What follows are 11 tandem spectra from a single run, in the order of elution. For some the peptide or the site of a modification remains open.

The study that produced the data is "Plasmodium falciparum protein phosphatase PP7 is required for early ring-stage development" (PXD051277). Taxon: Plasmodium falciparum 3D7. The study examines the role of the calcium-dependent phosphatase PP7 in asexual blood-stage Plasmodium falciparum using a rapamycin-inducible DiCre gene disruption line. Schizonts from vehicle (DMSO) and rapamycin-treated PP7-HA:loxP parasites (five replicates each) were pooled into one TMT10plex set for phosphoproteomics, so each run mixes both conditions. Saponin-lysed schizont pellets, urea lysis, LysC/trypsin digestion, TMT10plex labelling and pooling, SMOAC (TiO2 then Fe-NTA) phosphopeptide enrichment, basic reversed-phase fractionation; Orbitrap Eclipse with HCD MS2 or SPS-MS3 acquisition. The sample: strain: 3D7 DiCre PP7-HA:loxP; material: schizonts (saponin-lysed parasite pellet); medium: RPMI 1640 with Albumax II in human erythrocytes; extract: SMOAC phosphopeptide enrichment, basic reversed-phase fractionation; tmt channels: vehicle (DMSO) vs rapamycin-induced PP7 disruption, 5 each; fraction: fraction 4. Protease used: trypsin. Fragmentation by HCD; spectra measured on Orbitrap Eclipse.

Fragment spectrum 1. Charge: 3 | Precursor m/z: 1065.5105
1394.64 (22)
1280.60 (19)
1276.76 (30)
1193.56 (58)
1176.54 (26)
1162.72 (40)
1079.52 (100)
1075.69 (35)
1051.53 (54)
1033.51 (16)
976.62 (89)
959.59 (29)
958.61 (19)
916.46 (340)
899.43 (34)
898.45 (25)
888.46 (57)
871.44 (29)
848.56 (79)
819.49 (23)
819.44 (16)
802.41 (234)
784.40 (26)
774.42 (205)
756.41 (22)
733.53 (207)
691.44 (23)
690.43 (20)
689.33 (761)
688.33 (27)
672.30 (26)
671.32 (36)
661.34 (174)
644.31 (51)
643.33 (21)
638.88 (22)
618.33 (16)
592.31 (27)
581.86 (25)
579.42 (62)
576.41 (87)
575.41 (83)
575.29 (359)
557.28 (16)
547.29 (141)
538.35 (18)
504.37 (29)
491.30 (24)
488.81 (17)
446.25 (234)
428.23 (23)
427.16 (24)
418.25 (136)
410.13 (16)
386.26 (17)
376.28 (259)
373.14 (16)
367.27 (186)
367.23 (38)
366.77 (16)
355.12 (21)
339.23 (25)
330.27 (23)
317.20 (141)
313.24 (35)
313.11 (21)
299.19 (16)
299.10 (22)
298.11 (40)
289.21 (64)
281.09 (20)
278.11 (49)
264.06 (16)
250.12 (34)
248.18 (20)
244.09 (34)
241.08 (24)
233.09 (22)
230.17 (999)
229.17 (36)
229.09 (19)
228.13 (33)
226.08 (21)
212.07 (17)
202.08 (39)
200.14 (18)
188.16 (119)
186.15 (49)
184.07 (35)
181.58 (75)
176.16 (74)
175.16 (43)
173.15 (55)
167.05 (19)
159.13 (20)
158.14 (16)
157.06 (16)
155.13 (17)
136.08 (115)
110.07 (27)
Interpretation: [+229.1629]-SEENINYNSNNS[+79.9663]NENSVQDK[+229.1629]K[+229.1629]
Certainty: 0.98
Calculated mass: 3193.5133 Da; Share of listed intensity explained: 79%; Neutral mass: 3193.510 Da
Peak annotations: immonium Y = 136.08, internal NS-H2O = 184.07, internal NI-CO = 200.14, internal NS = 202.08, internal EN-H2O = 226.08, internal NI = 228.13, internal NN = 229.09, whole tag = 230.17, internal EN = 244.09, internal NY-CO = 250.12, internal NY = 278.11, a1 = 289.21, b1 = 317.20, internal EEN-H2O = 355.12, y2(2+) = 367.27, internal EEN = 373.14, y1 = 376.28, a2 = 418.25, b2-H2O = 428.23, b2 = 446.25, y4(2+) = 488.81, y5(2+) = 538.35, a3 = 547.29, b3-H2O = 557.28, b3 = 575.29, y6(2+) = 581.86, y7(2+) = 638.88, a4 = 661.34, b4-H2O = 671.32, b4-NH3 = 672.30, b4 = 689.33, y2 = 733.53, a5 = 774.42, b5-H2O = 784.40, b5 = 802.41, y3 = 848.56, a6 = 888.46, b6-H2O = 898.45, b6-NH3 = 899.43, b6 = 916.46, y4-H2O = 958.61, y4-NH3 = 959.59, y4 = 976.62, a7 = 1051.53, y5 = 1075.69, b7 = 1079.52, y6 = 1162.72, b8-NH3 = 1176.54, b8 = 1193.56, y7 = 1276.76, b9 = 1280.60, b10 = 1394.64

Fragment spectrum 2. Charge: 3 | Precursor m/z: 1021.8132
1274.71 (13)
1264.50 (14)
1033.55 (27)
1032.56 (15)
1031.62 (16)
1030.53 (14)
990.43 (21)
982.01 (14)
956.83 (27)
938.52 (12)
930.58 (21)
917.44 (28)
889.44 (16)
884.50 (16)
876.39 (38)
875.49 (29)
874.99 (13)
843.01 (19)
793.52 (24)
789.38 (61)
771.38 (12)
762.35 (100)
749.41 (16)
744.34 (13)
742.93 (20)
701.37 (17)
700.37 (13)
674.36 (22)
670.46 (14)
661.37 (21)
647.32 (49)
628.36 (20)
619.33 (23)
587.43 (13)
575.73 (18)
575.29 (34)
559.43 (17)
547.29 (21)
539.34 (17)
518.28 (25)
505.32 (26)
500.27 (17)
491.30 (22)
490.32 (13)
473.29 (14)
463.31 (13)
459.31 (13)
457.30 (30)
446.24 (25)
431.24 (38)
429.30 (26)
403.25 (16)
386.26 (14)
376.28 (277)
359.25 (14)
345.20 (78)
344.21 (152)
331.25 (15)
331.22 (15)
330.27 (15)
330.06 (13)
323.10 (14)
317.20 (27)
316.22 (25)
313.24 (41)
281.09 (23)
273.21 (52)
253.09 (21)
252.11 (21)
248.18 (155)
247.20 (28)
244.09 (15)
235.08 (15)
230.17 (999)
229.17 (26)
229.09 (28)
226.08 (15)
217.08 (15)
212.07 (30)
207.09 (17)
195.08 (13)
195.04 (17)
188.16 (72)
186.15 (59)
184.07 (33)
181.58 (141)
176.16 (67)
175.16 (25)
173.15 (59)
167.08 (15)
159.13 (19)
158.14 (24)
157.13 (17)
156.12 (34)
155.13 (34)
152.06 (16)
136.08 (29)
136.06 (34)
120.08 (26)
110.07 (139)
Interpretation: [+229.1629]-DTEVDQINNK[+229.1629]ES[+79.9663]DIT[+79.9663]NHDK[+229.1629] picked at isotope +1
Certainty: 0.70
Other contenders: [+229.1629]-DTEVDQIN[+0.9840]NK[+229.1629]ES[+79.9663]DIT[+79.9663]NHDK[+229.1629] [0.10]; [+229.1629]-DTEVDQINN[+0.9840]K[+229.1629]ES[+79.9663]DIT[+79.9663]NHDK[+229.1629] [0.10]
Neutral mass: 3062.418 Da (M+1 peak)
Peak annotations under the best match: immonium H = 110.07, whole tag = 230.17, a1 = 317.20, b1 = 345.20, y1-NH3 = 359.25, y1 = 376.28, b2 = 446.24, y2-H2O = 473.29, y2 = 491.30, a3 = 547.29, b3 = 575.29, y3 = 628.36, b4 = 674.36, b5-H2O = 771.38, b5 = 789.38, a6 = 889.44, b6 = 917.44, y6-H3PO4 = 938.52, b7 = 1030.53

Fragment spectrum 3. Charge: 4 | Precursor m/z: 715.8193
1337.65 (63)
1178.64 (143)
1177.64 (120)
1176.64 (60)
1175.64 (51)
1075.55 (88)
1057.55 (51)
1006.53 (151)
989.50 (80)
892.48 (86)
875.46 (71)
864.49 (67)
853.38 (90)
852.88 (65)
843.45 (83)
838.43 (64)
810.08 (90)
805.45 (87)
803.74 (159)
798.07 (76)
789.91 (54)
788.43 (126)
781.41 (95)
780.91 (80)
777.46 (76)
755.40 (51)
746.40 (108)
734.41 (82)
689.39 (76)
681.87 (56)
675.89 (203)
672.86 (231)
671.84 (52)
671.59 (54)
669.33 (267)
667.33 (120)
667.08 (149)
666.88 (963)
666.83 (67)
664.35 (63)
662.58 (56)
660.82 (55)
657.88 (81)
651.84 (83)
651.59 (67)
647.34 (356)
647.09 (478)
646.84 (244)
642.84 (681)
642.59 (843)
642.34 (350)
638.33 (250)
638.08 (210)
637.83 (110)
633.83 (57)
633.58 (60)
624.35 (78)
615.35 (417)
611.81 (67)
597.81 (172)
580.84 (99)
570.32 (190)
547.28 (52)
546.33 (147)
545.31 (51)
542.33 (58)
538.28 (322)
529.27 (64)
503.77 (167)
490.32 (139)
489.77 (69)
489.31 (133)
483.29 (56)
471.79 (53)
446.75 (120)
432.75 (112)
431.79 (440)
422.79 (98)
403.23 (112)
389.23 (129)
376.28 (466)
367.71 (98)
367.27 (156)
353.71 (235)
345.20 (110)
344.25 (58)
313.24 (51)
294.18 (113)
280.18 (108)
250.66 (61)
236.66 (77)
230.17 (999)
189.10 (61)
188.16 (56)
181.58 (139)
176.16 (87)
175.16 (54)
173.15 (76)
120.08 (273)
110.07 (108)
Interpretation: [+229.1629]-RNSFASNS[+79.9663]FDS[+79.9663]S[+79.9663]NDEK[+229.1629]K[+229.1629]
Certainty: 0.98
Calculated mass: 2859.2487 Da; Share of listed intensity explained: 35%; Neutral mass: 2859.248 Da
Peak annotations: immonium F = 120.08, whole tag = 230.17, b2(2+) = 250.66, b3(2+) = 294.18, y2(2+) = 367.27, b4(2+) = 367.71, y1 = 376.28, b5(2+) = 403.23, y3-H2O(2+) = 422.79, y3(2+) = 431.79, b6(2+) = 446.75, b2-NH3 = 483.29, y4(2+) = 489.31, b7(2+) = 503.77, b8-H3PO4(2+) = 538.28, y5(2+) = 546.33, b3-NH3 = 570.32, y6-H3PO4(2+) = 580.84, b9-H3PO4(2+) = 611.81, b10-H3PO4(2+) = 669.33, b4 = 734.41, a5 = 777.46, b5-NH3 = 788.43, b5 = 805.45, a6 = 864.49, b6-NH3 = 875.46, b6 = 892.48, b7-NH3 = 989.50, b7 = 1006.53, b8-H3PO4 = 1075.55, b10-H3PO4 = 1337.65

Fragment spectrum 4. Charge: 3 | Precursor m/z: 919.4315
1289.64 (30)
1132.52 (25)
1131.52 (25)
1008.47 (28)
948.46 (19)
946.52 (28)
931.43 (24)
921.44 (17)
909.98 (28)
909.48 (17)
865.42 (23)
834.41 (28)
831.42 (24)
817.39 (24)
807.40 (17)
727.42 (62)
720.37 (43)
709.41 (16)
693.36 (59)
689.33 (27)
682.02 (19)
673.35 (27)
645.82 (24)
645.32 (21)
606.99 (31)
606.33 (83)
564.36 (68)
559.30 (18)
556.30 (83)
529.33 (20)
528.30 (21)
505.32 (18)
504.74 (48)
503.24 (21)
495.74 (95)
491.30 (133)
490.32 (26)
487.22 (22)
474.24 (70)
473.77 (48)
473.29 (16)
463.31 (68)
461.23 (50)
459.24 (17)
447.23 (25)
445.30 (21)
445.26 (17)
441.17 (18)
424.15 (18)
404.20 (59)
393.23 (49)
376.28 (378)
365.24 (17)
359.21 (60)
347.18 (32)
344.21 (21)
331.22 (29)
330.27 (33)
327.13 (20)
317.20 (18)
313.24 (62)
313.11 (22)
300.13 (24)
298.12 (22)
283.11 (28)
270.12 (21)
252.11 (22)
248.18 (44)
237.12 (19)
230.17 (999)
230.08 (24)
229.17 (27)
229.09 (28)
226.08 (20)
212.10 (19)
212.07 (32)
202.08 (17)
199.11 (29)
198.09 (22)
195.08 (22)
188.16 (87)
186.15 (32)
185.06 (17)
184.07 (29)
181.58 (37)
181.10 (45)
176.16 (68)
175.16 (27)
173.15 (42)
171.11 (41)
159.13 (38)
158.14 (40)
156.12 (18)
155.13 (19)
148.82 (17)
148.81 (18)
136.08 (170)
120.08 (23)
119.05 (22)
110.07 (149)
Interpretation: [+229.1629]-YYHNNSIVGDQENS[+79.9663]VYTSK[+229.1629]
Certainty: 0.85
Other contenders: other [0.15]
Calculated mass: 2755.2896 Da; Share of listed intensity explained: 51%; Neutral mass: 2755.273 Da
Peak annotations: immonium H = 110.07, immonium Y = 136.08, whole tag = 230.17, b3(2+) = 347.18, a1 = 365.24, y1 = 376.28, b1 = 393.23, b4(2+) = 404.20, y2-H2O = 445.30, b5(2+) = 461.23, y2 = 463.31, b6-H2O(2+) = 495.74, b6(2+) = 504.74, a2 = 528.30, b2 = 556.30, y3 = 564.36, b3 = 693.36, y4-H2O = 709.41, y4 = 727.42, b4 = 807.40, b5 = 921.44, b6 = 1008.47

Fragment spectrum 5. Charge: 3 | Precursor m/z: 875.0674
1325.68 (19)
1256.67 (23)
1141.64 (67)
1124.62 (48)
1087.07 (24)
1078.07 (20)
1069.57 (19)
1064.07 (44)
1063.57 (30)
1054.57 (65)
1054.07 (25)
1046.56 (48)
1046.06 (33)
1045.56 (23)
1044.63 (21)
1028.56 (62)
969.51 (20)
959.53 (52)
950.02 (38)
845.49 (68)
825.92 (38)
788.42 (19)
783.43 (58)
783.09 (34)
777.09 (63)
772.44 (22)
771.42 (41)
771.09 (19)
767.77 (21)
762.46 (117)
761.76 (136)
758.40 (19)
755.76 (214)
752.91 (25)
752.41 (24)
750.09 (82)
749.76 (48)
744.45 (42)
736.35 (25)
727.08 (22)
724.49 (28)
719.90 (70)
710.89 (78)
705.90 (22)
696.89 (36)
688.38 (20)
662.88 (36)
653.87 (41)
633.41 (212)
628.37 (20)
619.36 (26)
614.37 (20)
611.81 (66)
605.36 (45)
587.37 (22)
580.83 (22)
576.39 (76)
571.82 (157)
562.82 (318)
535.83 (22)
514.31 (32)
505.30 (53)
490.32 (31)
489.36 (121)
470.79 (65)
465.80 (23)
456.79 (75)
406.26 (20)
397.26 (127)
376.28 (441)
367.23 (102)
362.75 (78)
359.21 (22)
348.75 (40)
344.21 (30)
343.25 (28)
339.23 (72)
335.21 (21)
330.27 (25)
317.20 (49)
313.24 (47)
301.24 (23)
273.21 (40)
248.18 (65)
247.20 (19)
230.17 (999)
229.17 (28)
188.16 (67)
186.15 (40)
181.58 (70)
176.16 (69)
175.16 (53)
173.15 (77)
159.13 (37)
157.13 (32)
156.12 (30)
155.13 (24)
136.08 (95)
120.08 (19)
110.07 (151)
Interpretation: [+229.1629]-HK[+229.1629]S[+79.9663]FS[+79.9663]DIS[+79.9663]NM[+15.9949]EGSLK[+229.1629]
Certainty: 0.85
Other contenders: other [0.15]
Calculated mass: 2622.1812 Da; Share of listed intensity explained: 43%; Neutral mass: 2622.180 Da
Peak annotations: immonium H = 110.07, immonium F = 120.08, whole tag = 230.17, a1 = 339.23, b2(2+) = 362.75, b1 = 367.23, y1 = 376.28, b3-H3PO4(2+) = 397.26, b4-H3PO4(2+) = 470.79, y2 = 489.36, y3 = 576.39, b6-H3PO4(2+) = 611.81, y4 = 633.41, b2 = 724.49, y5-H2O = 744.45, y5 = 762.46, y6-CH4SO = 845.49, y7-CH4SO = 959.53

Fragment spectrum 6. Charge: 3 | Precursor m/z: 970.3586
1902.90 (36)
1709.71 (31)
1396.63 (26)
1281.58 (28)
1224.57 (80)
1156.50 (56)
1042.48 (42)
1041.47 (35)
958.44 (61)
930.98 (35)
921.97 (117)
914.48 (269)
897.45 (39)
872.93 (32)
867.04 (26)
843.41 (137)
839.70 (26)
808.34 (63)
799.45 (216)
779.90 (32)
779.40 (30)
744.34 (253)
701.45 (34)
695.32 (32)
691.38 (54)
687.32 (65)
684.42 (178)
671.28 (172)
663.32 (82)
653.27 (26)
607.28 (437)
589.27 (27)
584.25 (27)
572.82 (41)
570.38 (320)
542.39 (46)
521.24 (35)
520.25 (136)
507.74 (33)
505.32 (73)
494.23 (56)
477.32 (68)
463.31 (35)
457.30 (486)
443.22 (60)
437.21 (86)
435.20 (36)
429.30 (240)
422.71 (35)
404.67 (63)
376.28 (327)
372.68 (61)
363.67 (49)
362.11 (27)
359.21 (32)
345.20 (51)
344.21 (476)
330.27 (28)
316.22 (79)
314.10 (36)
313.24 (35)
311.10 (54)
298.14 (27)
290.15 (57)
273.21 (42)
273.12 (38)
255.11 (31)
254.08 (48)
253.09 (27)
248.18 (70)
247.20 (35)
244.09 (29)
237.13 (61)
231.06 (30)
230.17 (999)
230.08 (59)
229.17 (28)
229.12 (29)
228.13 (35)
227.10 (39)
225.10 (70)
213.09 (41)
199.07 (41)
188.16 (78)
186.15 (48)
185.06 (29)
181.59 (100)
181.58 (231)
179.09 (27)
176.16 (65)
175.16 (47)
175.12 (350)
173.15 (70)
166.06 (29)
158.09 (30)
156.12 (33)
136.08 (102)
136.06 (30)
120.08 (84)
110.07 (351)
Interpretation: [+229.1629]-NILNDDGS[+79.9663]S[+79.9663]DGNDT[+79.9663]DVHSM[+15.9949]FDR
Certainty: 0.80
Other contenders: other [0.20]
Neutral mass: 2908.054 Da
Peak annotations: immonium H = 110.07, immonium F = 120.08, y1-NH3 = 158.09, y1 = 175.12, whole tag = 230.17, y2-NH3 = 273.12, y2 = 290.15, a1 = 316.22, b1 = 344.21, y6-CH4SO(2+) = 372.68, y6(2+) = 404.67, a2 = 429.30, y3 = 437.21, b2 = 457.30, y4-CH4SO = 520.25, a3 = 542.39, b3 = 570.38, y4 = 584.25, y5-CH4SO = 607.28, y5-H2O = 653.27, y5 = 671.28, b4 = 684.42, y6-CH4SO = 744.34, b5 = 799.45, y6 = 808.34, y7-CH4SO = 843.41, b6-NH3 = 897.45, b6 = 914.48, y8-CH4SO = 958.44

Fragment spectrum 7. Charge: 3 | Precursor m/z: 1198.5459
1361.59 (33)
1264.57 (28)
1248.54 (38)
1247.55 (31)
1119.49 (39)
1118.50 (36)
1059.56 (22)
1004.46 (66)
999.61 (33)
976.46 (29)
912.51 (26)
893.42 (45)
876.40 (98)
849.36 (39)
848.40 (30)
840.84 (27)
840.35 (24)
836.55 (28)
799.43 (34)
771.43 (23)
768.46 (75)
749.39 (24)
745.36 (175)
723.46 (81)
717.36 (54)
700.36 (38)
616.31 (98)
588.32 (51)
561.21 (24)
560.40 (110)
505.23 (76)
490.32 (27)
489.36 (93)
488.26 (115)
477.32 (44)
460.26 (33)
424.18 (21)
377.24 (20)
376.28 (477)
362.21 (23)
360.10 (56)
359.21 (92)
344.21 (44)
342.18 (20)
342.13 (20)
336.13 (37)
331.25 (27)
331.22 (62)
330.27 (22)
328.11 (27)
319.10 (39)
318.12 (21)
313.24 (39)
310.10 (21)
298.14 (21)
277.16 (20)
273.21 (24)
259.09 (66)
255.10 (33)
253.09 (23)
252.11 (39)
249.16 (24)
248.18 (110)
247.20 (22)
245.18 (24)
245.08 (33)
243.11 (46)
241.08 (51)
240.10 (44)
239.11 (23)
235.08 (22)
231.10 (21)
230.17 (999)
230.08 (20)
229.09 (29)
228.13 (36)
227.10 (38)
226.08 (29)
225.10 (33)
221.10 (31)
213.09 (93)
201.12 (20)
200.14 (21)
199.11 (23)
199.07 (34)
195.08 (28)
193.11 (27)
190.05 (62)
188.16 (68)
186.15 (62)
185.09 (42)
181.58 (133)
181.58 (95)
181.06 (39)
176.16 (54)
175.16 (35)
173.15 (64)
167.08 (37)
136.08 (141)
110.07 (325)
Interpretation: [+229.1629]-EEQEMQNENHT[+79.9663]DVNQVDEDYLYALK[+229.1629] picked at isotope +1
Certainty: 0.90
Other contenders: [+229.1629]-EEQEMQNENHTDVNQVDEDY[+79.9663]LYALK[+229.1629] picked at isotope +1 [0.05]
Calculated mass: 3591.6118 Da; Share of listed intensity explained: 56%; Neutral mass: 3592.616 Da (M+1 peak)
Peak annotations under the best match: immonium H = 110.07, immonium Y = 136.08, whole tag = 230.17, y2(2+) = 245.18, a1 = 331.22, internal VNQ = 342.18, b1 = 359.21, internal DED = 360.10, y1 = 376.28, a2 = 460.26, b2 = 488.26, y2 = 489.36, y3 = 560.40, a3 = 588.32, b3 = 616.31, a4 = 717.36, y4 = 723.46, b4 = 745.36, y5 = 836.55, a5 = 848.40, b5 = 876.40, a6 = 976.46, y6 = 999.61, b6 = 1004.46, b7 = 1118.50, b8 = 1247.55, b8 M+1 = 1248.54, b9 = 1361.59

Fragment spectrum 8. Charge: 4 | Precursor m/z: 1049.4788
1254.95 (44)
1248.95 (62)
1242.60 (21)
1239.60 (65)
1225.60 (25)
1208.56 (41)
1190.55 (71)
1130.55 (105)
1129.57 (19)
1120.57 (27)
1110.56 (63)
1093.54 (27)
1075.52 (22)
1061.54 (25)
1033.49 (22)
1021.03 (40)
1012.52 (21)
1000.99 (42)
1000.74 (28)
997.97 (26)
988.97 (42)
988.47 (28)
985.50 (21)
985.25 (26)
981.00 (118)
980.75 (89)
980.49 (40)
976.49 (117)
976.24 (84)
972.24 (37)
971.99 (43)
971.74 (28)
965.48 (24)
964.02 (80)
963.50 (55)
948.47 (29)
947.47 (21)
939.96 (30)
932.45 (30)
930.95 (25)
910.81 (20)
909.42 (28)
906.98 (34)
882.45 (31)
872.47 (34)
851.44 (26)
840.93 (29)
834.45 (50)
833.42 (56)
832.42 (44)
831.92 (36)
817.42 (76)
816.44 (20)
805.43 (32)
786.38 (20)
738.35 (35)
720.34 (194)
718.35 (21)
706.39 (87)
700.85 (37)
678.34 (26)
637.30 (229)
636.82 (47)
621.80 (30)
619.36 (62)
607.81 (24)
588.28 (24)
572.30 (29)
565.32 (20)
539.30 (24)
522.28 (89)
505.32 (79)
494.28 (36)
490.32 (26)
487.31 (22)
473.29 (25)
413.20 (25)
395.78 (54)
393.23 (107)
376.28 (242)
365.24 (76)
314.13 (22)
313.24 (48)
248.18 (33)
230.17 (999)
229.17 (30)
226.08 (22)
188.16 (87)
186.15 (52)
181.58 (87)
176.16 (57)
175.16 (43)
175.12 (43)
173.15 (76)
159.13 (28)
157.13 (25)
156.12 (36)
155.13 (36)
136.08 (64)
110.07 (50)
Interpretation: not identified
Neutral mass: 4193.886 Da

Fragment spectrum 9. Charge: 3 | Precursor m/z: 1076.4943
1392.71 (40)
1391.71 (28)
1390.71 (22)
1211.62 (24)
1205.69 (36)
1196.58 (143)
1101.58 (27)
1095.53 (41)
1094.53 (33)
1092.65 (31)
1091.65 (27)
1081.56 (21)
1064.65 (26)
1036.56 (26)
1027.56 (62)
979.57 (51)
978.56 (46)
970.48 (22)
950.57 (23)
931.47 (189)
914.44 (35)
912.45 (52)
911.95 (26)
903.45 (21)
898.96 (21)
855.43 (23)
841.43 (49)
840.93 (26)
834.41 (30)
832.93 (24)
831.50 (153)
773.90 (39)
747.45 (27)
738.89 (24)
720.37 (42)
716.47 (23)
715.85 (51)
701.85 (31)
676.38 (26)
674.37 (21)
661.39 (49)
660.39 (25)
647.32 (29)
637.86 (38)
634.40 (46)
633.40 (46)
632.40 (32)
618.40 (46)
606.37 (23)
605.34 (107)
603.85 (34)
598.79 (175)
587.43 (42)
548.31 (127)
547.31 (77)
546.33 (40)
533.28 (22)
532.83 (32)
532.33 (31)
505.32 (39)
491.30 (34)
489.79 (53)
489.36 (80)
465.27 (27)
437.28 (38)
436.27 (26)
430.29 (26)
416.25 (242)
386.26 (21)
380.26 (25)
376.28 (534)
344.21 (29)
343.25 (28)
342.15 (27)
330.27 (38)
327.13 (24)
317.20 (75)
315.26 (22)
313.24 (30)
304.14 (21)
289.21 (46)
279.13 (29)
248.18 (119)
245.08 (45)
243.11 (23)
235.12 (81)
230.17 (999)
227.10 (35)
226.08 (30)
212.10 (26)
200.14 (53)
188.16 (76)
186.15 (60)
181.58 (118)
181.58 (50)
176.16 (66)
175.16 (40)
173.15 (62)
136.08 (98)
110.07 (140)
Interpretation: [+229.1629]-K[+229.1629]EDFINS[+79.9663]SDS[+79.9663]YNIYPNDNDK[+229.1629] picked at isotope +2
Certainty: 0.45
Other contenders: [+229.1629]-K[+229.1629]EDFINS[+79.9663]SDSY[+79.9663]NIYPNDNDK[+229.1629] picked at isotope +2 [0.40]; [+229.1629]-K[+229.1629]EDFINS[+79.9663]S[+79.9663]DSYNIYPNDNDK[+229.1629] picked at isotope +2 [0.05]
Neutral mass: 3226.461 Da (M+2 peak)
Peak annotations under the best match: immonium Y = 136.08, whole tag = 230.17, internal PND = 327.13, y1 = 376.28, b3(2+) = 416.25, b4(2+) = 489.79, y2 = 491.30, b5(2+) = 546.33, b1 = 587.43, y3 = 605.34, b7-H3PO4(2+) = 637.86, b2 = 716.47, y4 = 720.37, b9-H3PO4(2+) = 738.89, b3 = 831.50, y5 = 834.41, y6-NH3 = 914.44, y6 = 931.47, a4 = 950.57, b4 = 978.56, b4 M+1 = 979.57, b5 = 1091.65, b5 M+1 = 1092.65, y7 = 1094.53, y7 M+1 = 1095.53, b6 = 1205.69

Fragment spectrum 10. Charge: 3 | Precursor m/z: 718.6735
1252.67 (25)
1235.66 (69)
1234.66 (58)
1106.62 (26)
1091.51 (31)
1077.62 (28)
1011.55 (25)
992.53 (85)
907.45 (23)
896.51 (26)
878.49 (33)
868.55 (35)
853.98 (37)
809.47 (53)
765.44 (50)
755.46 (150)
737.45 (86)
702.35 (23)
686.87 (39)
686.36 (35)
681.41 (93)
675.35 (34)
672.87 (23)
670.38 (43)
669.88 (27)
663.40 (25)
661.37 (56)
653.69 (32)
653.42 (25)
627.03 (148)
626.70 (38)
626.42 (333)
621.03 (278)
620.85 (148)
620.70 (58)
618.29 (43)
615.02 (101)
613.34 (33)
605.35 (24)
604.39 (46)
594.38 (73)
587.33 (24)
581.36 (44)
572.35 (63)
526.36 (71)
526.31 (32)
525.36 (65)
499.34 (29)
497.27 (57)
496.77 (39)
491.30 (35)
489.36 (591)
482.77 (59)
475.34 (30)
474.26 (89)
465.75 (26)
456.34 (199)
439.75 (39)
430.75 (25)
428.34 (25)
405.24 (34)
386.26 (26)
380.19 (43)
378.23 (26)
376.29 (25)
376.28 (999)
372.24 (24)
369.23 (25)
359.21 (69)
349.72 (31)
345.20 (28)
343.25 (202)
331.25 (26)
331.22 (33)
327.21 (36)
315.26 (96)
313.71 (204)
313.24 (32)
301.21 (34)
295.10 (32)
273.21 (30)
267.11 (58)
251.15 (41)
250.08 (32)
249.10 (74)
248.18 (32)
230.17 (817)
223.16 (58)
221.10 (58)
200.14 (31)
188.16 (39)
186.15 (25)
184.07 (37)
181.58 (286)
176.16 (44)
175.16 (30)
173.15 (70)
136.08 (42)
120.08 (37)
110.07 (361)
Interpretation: [+229.1629]-LLS[+79.9663]S[+79.9663]SQS[+79.9663]NIEHIK[+229.1629]
Certainty: 0.45
Other contenders: [+229.1629]-LLS[+79.9663]SS[+79.9663]QS[+79.9663]NIEHIK[+229.1629] [0.40]; [+229.1629]-LLSS[+79.9663]S[+79.9663]QS[+79.9663]NIEHIK[+229.1629] [0.15]
Neutral mass: 2152.999 Da
Peak annotations under the best match: immonium H = 110.07, internal HI-CO = 223.16, whole tag = 230.17, internal EH-H2O = 249.10, internal HI = 251.15, internal EH = 267.11, y3(2+) = 313.71, a1 = 315.26, b1 = 343.25, y4-H2O(2+) = 369.23, y1 = 376.28, y4(2+) = 378.23, internal IEH = 380.19, a2 = 428.34, b2 = 456.34, y2 = 489.36, b3-H3PO4 = 525.36, y7-H3PO4(2+) = 526.31, y3 = 626.42, y4-H2O = 737.45, y4 = 755.46, y5 = 868.55, b6-H3PO4 = 907.45

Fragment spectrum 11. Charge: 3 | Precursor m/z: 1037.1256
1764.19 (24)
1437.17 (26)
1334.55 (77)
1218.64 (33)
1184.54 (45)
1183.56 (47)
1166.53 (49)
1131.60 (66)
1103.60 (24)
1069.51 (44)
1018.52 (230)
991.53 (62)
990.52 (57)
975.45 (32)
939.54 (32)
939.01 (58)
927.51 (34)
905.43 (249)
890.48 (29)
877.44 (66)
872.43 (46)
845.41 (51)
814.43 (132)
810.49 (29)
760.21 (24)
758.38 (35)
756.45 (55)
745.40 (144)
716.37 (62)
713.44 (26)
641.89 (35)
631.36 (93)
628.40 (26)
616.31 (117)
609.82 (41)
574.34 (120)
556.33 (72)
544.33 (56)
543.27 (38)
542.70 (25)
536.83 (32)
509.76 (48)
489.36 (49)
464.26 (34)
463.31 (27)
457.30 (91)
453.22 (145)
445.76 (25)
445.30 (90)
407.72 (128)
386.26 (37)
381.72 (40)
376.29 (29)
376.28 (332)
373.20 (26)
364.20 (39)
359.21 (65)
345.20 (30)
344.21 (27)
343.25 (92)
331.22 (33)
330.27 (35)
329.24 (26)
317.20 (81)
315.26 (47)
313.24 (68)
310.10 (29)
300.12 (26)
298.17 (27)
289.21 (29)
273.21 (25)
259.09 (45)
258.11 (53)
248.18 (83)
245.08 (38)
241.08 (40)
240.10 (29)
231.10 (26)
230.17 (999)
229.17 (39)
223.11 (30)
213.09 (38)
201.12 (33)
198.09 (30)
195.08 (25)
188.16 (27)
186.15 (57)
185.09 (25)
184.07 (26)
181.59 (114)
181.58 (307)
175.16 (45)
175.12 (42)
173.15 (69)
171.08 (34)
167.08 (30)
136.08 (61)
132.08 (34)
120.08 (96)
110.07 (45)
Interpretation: [+229.1629]-INSSNC[+57.0215]LISSTLINT[+79.9663]NNS[+79.9663]DES[+79.9663]K[+229.1629]
Certainty: 0.20
Other contenders: [+229.1629]-INSSNC[+57.0215]LISS[+79.9663]TLINT[+79.9663]NNSDES[+79.9663]K[+229.1629] [0.15]; [+229.1629]-INSSNC[+57.0215]LISST[+79.9663]LINT[+79.9663]NNSDES[+79.9663]K[+229.1629] [0.15]; [+229.1629]-INSSNC[+57.0215]LISS[+79.9663]TLINTNNS[+79.9663]DES[+79.9663]K[+229.1629] [0.15]; other [0.35]
Neutral mass: 3108.355 Da
Peak annotations under the best match: whole tag = 230.17, a1 = 315.26, b1 = 343.25, y1 = 376.28, y2-H3PO4 = 445.30, b2 = 457.30, y2 = 543.27, b3 = 544.33, y3-H3PO4 = 574.34, b4 = 631.36, b5 = 745.40, a6 = 877.44, b6 = 905.43, a7 = 990.52, a7 M+1 = 991.53, b7 = 1018.52, a8 = 1103.60, b8 = 1131.60, b9 = 1218.64